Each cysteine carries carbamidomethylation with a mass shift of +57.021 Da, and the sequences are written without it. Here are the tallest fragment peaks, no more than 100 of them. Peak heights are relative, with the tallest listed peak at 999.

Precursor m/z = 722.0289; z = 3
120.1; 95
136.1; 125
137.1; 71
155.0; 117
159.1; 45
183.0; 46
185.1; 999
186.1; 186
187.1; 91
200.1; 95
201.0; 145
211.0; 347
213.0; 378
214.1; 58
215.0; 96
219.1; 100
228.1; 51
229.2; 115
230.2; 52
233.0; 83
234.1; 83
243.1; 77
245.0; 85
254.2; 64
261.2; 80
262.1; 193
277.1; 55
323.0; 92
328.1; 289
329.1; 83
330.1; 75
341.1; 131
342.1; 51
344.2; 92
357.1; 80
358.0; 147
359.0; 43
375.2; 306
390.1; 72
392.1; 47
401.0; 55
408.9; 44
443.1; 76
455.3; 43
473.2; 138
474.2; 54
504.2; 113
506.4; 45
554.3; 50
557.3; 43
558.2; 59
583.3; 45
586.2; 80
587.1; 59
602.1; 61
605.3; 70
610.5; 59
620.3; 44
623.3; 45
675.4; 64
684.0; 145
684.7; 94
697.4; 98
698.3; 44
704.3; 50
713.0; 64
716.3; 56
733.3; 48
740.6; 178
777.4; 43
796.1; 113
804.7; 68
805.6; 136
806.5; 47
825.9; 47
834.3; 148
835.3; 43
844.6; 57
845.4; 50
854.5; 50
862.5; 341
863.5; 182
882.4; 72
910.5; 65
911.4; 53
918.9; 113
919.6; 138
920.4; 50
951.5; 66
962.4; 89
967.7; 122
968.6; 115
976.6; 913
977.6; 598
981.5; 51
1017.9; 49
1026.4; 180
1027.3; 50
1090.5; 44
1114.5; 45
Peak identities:
m/z 155.0: y(1)
m/z 254.2: y(2)
m/z 341.1: y(3)
m/z 583.3: y(5)
m/z 697.4: y(6)
m/z 834.3: y(7)
m/z 962.4: y(8)
m/z 1090.5: y(9)
m/z 684.0: y(11)++
m/z 740.6: y(12)++
m/z 862.5: y(14)++
m/z 918.9: y(15)++
m/z 976.6: y(16)++
m/z 1026.4: y(17)++
m/z 213.0: b(2)
m/z 328.1: b(3)
m/z 185.1: a(2)
m/z 120.1: Imm-F
m/z 698.3: y(6) isotope
m/z 835.3: y(7) isotope
Possible identities:
* LVDLDELFEQQHNNQSVK(+8) (confidence 0.99)
Modifications: a heavy SILAC label on K18 | Molecular formula: C87[13C]6H146N24[15N]2O33 | Precursor error: -1.8 ppm | Bond coverage: 14 of 17 | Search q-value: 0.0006 | From protein: Pentafunctional AROM polypeptide (ARO1, P08566) | Protein positions: 916-933 | Species: Saccharomyces cerevisiae

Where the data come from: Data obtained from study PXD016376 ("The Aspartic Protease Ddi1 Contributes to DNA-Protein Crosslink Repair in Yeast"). The sample was taken from Saccharomyces cerevisiae. The sample: material: chromatin fraction. The proteins had been digested by trypsin. Acquired on Orbitrap Fusion with HCD. Fragment masses are of low resolution, good to about 0.5 m/z.